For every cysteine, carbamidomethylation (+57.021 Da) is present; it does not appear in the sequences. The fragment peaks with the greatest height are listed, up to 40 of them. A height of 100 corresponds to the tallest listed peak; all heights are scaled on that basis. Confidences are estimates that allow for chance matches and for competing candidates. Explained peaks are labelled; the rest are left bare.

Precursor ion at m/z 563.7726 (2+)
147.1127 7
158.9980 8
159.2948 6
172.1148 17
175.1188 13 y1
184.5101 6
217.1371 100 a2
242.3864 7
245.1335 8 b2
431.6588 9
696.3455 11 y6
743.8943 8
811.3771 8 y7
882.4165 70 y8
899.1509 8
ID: MIADMGAYVR - fairly high
Molecular formula: C48H79N13O14S2; Precursor error: -0.4 ppm; Explained intensity: 73%; Bonds covered: 4 of 9; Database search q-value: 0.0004; Protein: Eukaryotic translation initiation factor 2 subunit 1 (eif-2alpha, Q9BKU3); Residues: 23-32; Taxon: Caenorhabditis elegans; Stretches of unproven order: M1-I2, M5-V9

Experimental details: Taxonomy: Caenorhabditis elegans. Experimental condition: material: whole worm lysate, RNA bait pulldown; time: gravid adult; medium: NGM plates with E. coli HB101. Digested with trypsin. Acquisition was done on Q Exactive. These are deconvoluted peaks, so an ion of higher charge, the precursor included, can appear at its 1+ m/z.